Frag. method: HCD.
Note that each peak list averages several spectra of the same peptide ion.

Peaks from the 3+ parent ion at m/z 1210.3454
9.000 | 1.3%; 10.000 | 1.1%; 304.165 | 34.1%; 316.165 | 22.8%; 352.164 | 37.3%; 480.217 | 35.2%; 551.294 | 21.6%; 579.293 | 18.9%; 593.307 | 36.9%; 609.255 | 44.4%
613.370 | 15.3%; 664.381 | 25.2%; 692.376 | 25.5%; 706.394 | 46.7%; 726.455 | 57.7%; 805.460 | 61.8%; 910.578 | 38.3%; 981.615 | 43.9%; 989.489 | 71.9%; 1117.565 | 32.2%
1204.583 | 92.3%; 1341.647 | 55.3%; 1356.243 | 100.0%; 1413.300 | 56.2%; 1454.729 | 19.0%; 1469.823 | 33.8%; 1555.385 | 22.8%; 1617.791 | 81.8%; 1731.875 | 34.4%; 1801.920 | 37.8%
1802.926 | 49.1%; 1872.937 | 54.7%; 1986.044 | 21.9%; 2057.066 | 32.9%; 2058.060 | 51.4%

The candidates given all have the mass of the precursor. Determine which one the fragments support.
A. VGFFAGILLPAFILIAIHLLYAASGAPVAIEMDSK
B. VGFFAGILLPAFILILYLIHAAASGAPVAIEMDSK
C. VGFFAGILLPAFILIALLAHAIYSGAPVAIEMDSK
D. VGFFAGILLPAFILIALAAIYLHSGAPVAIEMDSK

Answer: D
A count of matched b and y ions gives 13 for A, 11 for B, 13 for C and 17 for D.

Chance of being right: 99%
Assigned peaks:
b3 304.165
PAF internal 316.165
GFF internal 352.164
y4 480.217
a6 551.294
b6 579.293
y5 609.255
a7 664.381
b7 692.376
b8 805.460
y9 989.489
y11 1117.565
y12 1204.583
y13 1341.647
y26^2 1356.243
y14 1454.729
y15 1617.791
y17 1801.920
y17 M+1 1802.926
y18 1872.937
y19 1986.044
y20 2057.066
y20 M+1 2058.060